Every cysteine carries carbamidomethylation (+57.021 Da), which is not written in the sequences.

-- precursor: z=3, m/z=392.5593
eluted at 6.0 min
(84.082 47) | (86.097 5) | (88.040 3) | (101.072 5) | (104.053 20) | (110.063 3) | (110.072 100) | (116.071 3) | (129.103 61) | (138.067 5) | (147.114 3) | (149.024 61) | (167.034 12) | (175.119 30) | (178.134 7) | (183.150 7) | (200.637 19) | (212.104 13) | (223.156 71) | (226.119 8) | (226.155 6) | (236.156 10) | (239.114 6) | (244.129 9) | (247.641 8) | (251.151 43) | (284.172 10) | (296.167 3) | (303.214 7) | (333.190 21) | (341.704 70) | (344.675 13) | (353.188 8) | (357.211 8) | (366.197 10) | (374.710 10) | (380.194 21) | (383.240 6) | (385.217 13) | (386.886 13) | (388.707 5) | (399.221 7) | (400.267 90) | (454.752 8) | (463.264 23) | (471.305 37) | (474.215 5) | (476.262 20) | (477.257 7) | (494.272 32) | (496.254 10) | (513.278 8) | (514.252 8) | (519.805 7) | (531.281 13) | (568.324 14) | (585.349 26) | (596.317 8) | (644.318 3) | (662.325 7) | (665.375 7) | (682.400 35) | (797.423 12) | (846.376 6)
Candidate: HIKDPNAPKR
Conf.: 99%
Mods: none
Elemental formula: C51H86N18O14
Theoretical neutral mass: 1174.6571 Da
Precursor error: -0.9 ppm
Matched intensity: 73%
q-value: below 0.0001
Precursor neutral mass: 1174.656 Da
Order not shown by the fragments: none
Fragment assignments: 84.082: immonium K-NH3, 86.097: immonium L/I, 88.040: immonium D, 110.072: immonium H, 175.119: y1, 200.637: y3++, 212.104: int PN, 223.156: a2, 226.155: int PK, 236.156: y4++, 244.129: int KD, 247.641: b4++, 251.151: b2, 296.167: b5++, 303.214: y2, 333.190: y6-NH3++, 341.704: y6++, 344.675: b6-NH3++, 353.188: b6++, 357.211: int IKD, 380.194: b7-NH3++, 383.240: y3-NH3, 386.886: precursor-NH3+++, 388.707: b7++, 399.221: y7++, 400.267: y3, 454.752: y8-NH3++, 463.264: y8++, 471.305: y4, 476.262: b4-H2O, 494.272: b4, 519.805: y9++, 568.324: y5-NH3, 585.349: y5, 665.375: y6-NH3, 682.400: y6, 797.423: y7

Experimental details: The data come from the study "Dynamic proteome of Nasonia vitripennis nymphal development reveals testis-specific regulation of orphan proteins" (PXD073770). Source organism: Nasonia vitripennis. Protease: trypsin. Analysis was carried out on Q Exactive HF.